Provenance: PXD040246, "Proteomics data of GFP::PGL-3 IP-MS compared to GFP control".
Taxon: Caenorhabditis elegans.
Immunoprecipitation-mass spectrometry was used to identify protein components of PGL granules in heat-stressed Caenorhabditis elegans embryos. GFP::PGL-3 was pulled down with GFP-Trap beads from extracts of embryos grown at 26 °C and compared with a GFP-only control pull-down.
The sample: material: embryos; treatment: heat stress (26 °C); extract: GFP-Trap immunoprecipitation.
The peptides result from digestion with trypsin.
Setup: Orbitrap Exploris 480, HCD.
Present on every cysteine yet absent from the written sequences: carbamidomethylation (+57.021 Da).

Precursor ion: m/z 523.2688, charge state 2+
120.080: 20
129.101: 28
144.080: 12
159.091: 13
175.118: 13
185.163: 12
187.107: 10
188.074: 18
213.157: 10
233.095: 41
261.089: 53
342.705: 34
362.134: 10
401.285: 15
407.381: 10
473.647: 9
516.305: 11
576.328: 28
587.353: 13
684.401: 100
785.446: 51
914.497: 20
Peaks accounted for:
175.118,y1
401.285,y3
516.305,y4
587.353,y5
684.401,y6
342.705,y6++
785.446,y7
914.497,y8
261.089,b2
362.134,b3
233.095,a2
Best hit: METPADLLR, probability 99%
Modified residues: none | Calculated monoisotopic mass: 1044.5274 Da | Source protein: Transcriptional regulator ATRX homolog (xnp-1, Q9U7E0) | Protein positions: 1316-1324 | Protein's organism: Caenorhabditis elegans | Measured neutral mass: 1044.523 Da | Order not shown by the fragments: none